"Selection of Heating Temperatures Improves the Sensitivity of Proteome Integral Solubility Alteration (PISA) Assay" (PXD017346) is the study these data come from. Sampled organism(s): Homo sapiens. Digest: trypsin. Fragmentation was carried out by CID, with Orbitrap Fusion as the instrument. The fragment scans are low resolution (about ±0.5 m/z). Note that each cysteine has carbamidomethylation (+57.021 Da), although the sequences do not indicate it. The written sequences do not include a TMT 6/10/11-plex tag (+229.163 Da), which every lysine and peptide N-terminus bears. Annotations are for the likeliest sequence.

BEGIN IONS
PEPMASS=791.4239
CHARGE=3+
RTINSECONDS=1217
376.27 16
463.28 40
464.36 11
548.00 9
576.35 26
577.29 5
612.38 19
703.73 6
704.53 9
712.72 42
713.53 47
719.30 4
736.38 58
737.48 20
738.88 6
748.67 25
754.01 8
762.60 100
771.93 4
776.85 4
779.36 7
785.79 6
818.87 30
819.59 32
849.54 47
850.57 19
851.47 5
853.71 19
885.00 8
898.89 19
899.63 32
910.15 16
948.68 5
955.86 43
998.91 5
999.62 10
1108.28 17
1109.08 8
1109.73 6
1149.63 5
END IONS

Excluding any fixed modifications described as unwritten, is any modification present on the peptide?
No.

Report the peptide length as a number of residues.
Peptide length = 16 residues.

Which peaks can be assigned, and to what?
376.27 (y1), 463.28 (y2), 576.35 (y3), 736.38 (y4), 849.54 (y5), 948.68 (y6), 1149.63 (y8), 704.53 (y10^2), 779.36 (b4), 548.00 (b7^2), 612.38 (b8^2), 712.72 (b10^2), 762.60 (b11^2), 818.87 (b12^2), 898.89 (b13^2), 955.86 (b14^2), 998.91 (b15^2), 719.30 (y4-NH3), 738.88 (y11-H2O^2), 464.36 (y2 isotope), 577.29 (y3 isotope), 737.48 (y4 isotope), 850.57 (y5 isotope)

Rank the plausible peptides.
1. YRETVSEESNVLCLSK	99%